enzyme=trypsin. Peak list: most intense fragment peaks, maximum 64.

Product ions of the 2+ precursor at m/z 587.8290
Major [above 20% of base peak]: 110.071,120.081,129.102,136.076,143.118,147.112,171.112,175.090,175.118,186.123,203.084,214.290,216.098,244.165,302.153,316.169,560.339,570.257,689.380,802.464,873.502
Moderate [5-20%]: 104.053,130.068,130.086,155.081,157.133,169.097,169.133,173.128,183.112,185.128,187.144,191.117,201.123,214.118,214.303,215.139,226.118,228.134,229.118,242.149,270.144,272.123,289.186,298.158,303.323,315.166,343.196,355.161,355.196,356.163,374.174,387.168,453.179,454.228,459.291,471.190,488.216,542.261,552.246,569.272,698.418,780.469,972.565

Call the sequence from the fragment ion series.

The neutral mass is 1173.643 Da for the 2+ precursor at m/z 587.8290.

y ladder (C-terminus first), start = water + proton (19.018):
y1 147.112: +128.094 = K
y3 289.186: +142.074 = perhaps A + A
y5 459.291: +170.105 = a gap that may be A + V, or G + L/I (this step gives no order)
y6 560.339: +101.048 = T
y7 689.380: +129.041 = E
y8 802.464: +113.084 = L/I
y9 873.502: +71.038 = A
y10 972.565: +99.063 = V
Beyond the last y ion, up to the whole peptide (MH+): 202.09 = a gap that may be A + M, or T + T (this step gives no order)

For the b series, read from the N-terminus and start from a proton (1.007):
b2 203.084: +202.077 = a gap that may be A + M, or D + S, or T + T (this step gives no order)
b3 302.153: +99.069 = V

Reading, N- to C-terminus: [gap 202.077]VALET[gap 170.105][gap 142.074]K (unresolved stretches are given as masses). L is written for L/I.

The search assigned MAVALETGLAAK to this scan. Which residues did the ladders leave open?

202.077: MA, 202.078 by calculation
170.105: GL, 170.106 by calculation
142.074: AA, 142.074 by calculation
Total: 1173.643 Da calculated, 1173.643 Da from the precursor.

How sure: 99%
Fragment ions: 104.053 [Imm-M] | 129.102 [y1-H2O] | 130.086 [y1-NH3] | 147.112 [y1] | 175.090 [a2] | 201.123 [y2-NH3] | 203.084 [b2] | 242.149 [internal AVA] | 289.186 [y3] | 302.153 [b3] | 343.196 [internal TGLA] | 459.291 [y5] | 560.339 [y6] | 689.380 [y7] | 802.464 [y8] | 873.502 [y9] | 972.565 [y10]